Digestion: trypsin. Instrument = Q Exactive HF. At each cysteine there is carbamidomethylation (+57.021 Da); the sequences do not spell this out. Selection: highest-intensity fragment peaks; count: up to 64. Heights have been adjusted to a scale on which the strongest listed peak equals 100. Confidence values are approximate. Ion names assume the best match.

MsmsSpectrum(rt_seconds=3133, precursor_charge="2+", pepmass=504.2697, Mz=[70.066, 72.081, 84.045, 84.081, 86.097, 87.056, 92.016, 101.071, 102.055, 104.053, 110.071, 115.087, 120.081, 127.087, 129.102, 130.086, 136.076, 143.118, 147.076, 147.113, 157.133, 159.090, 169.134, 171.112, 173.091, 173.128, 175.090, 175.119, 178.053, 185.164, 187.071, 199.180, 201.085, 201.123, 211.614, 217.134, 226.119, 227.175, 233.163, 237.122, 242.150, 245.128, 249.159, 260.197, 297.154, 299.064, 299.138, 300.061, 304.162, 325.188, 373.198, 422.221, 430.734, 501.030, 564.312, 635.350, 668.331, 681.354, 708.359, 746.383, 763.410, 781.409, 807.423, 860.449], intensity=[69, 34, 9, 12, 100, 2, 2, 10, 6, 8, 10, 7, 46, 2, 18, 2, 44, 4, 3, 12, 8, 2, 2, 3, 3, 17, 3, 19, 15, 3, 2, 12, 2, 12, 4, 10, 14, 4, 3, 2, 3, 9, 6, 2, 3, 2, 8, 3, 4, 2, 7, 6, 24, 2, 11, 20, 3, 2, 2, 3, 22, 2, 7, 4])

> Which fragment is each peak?
y1+ (175.119); y2+ (304.162); y4+ (564.312); y5+ (635.350); y6+ (763.410); y7++ (430.734); b2+ (245.128); y6-NH3+ (746.383); y7-NH3++ (422.221); a2+ (217.134); PQ internal (226.119); PQA internal (297.154); imm P (70.066); imm E-H2O (84.045); imm L/I (86.097); imm Q (101.071); imm E (102.055); imm F (120.081)

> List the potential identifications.
FPQAFIER
How sure: 99%

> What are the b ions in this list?
b2.